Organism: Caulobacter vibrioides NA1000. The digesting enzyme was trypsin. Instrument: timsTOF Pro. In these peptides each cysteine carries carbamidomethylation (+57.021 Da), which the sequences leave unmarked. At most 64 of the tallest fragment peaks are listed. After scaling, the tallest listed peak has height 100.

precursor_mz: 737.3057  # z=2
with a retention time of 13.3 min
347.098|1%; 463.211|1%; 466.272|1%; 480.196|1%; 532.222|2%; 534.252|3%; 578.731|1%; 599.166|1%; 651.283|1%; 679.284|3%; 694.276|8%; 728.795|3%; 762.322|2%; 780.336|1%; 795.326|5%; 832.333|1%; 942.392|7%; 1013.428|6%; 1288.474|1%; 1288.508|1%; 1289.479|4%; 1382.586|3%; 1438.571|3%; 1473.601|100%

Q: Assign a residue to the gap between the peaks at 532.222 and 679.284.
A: Delta = 147.062; match: phenylalanine (F) (residue mass 147.068).

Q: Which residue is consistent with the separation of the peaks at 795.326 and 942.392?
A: The separation is 147.066, consistent with phenylalanine (F) at residue mass 147.068.

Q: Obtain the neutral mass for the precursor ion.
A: Computed: 1472.597 Da. Method: (m/z − 1.00728) × 2.

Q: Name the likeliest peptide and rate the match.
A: GKDCAFTCAQCR (0.99)

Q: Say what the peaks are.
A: 463.211 y3 | 532.222 b5 | 534.252 y4 | 578.731 y9-NH3²⁺ | 679.284 b6 | 694.276 y5 | 728.795 precursor-NH3²⁺ | 762.322 b7-H2O | 780.336 b7 | 795.326 y6 | 942.392 y7 | 1013.428 y8 | 1288.474 y10 | 1473.601 precursor

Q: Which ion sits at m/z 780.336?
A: m/z 780.336 is labelled b7, which refers to the first 7 residues (GKDCAFT), charge 1+.

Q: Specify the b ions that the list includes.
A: b5, b6 and b7.

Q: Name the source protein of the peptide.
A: GT1-family glycosyltransferase (CCNA_00469, A0A0H3C3T2), residues 151 to 162.

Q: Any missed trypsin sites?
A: After K2; 1 in total.